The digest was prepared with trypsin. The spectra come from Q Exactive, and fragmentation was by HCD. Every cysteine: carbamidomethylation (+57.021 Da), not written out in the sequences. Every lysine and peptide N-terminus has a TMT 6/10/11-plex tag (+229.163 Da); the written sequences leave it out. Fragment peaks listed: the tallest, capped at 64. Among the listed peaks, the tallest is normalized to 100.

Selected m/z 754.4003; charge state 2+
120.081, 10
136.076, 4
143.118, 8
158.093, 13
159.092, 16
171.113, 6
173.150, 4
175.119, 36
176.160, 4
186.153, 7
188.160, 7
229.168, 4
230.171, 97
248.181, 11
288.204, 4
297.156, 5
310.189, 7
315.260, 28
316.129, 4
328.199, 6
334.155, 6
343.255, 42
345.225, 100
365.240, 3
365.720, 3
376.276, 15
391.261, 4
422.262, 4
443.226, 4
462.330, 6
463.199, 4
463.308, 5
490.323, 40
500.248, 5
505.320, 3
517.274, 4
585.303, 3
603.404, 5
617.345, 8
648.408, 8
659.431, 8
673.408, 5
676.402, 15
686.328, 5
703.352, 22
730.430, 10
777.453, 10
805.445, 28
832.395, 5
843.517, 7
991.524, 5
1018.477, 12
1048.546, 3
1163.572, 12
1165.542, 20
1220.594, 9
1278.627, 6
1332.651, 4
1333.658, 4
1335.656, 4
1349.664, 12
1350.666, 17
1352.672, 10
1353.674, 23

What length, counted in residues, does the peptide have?
Residue count: 10.

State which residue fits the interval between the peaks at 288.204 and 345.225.
The gap amounts to 57.021; the matching residue is glycine (G) at residue mass 57.021.

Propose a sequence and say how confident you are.
LFWEWGDGIR
How sure: 99%

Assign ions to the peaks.
Imm-F 120.081; int GI-CO 143.118; y1-NH3 158.093; Imm-W 159.092; int GI 171.113; y1 175.119; cleaved tag 230.171; y2 288.204; a1 315.260; int WE 316.129; y3-NH3 328.199; int FW 334.155; b1 343.255; y3 345.225; y4-NH3 443.226; a2 462.330; int FWE 463.199; b2 490.323; y5-NH3 500.248; y5 517.274; a3 648.408; b3 676.402; y6-NH3 686.328; y6 703.352; a4 777.453; b4 805.445; y7 832.395; b5 991.524; y8 1018.477; b6 1048.546; b7 1163.572; y9 1165.542; b8 1220.594

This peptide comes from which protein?
Cap-specific mRNA (nucleoside-2'-O-)-methyltransferase 1 (CMTR1, Q8N1G2), residues 799 to 808.